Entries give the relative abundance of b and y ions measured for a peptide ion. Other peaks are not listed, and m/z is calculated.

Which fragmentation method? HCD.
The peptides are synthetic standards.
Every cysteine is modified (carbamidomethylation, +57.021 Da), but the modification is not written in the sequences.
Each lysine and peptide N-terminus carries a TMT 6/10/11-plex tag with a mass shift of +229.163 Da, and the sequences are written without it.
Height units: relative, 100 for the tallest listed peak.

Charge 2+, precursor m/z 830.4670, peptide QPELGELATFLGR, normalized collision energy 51
175.119:66 (y1); 232.140:21 (y2); 345.224:12 (y3);
358.229:100 (b1); 455.282:5 (b2); 492.293:11 (y4);
584.324:44 (b3); 593.341:8 (y5); 664.378:7 (y6);
697.408:15 (b4); 754.430:28 (b5); 777.462:10 (y7);
883.472:41 (b6); 963.526:3 (y9); 996.556:5 (b7);
1076.610:4 (y10); 1302.705:2 (y12)

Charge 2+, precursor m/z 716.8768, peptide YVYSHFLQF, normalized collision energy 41
166.086:3 (y1); 393.234:16 (b1); 440.232:13 (b5++);
492.302:24 (b2); 513.766:2 (b6++); 655.365:42 (b3);
742.397:100 (b4); 879.456:9 (b5); 1026.525:1 (b6)

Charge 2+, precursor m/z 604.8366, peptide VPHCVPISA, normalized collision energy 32
177.087:7 (y2); 290.171:3 (y3); 329.239:16 (b1);
362.194:80 (b4++); 387.224:71 (y4); 411.728:100 (b5++);
426.291:2 (b2); 460.255:17 (b6++); 486.292:4 (y5);
516.797:21 (b7++); 560.313:4 (b8++); 563.350:19 (b3);
723.381:35 (b4); 822.449:73 (b5); 880.435:1 (y8);
1032.586:1 (b7)

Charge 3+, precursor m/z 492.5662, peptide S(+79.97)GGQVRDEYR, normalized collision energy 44
175.119:96 (y1); 338.182:100 (y2); 369.680:3 (y5++);
397.169:6 (b1); 419.214:3 (y6++); 454.190:2 (b2);
467.225:42 (y3); 505.237:3 (b7++); 511.211:12 (b3);
511.754:3 (y8++); 540.265:5 (y9++); 569.758:2 (b8++);
582.252:35 (y4); 639.270:8 (b4)

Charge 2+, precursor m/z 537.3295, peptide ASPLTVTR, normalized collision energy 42
175.119:100 (y1); 276.167:14 (y2); 295.187:2 (y5++);
301.207:46 (b1); 343.713:1 (y6++); 375.235:7 (y3);
387.229:2 (y7++); 388.239:71 (b2); 476.283:9 (y4);
485.292:5 (b3); 589.367:5 (y5); 598.376:57 (b4);
686.420:28 (y6); 699.424:65 (b5); 773.452:23 (y7);
798.492:13 (b6)